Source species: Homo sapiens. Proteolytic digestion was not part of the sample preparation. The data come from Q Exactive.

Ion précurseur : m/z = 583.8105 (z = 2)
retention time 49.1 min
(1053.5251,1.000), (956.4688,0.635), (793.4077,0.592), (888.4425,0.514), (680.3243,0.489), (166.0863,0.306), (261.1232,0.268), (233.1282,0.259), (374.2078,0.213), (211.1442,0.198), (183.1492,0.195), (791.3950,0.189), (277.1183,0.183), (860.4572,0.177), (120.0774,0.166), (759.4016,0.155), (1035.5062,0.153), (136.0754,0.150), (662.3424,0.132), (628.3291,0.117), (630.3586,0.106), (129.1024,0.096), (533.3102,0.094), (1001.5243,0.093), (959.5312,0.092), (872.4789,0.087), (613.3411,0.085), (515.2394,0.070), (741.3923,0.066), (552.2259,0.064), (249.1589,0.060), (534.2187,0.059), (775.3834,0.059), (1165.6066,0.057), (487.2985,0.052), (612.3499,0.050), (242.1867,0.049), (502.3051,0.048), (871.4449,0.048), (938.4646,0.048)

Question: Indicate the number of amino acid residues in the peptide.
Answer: Number of residues: 9.

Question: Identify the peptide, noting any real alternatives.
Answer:
- LPYIKQEEF (prob. 99%)

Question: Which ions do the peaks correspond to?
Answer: immonium Y = 136.0754 | y1+ = 166.0863 | a2+ = 183.1492 | b2+ = 211.1442 | internal-PY-CO = 233.1282 | internal-IK = 242.1867 | internal-PY = 261.1232 | y2-H2O+ = 277.1183 | b3+ = 374.2078 | internal-PYIK = 502.3051 | internal-YIKQ = 533.3102 | y4-H2O+ = 534.2187 | y4+ = 552.2259 | internal-PYIKQ = 630.3586 | y5+ = 680.3243 | internal-PYIKQE = 759.4016 | y6+ = 793.4077 | b7+ = 872.4789 | y7-H2O+ = 938.4646 | y7+ = 956.4688 | b8+ = 1001.5243 | y8-H2O+ = 1035.5062 | y8+ = 1053.5251

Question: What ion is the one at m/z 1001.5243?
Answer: You are looking at b8+ at m/z 1001.5243, which corresponds to the first 8 residues (LPYIKQEE), charge 1+.

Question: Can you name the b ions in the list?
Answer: b2, b3, b7 and b8.

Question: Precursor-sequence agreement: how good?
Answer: The calculated m/z equals 583.8082; accordingly, the error equals +3.9 ppm.

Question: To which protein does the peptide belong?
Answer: Nuclear receptor corepressor 1 (NCOR1, O75376), residues 1102 to 1110.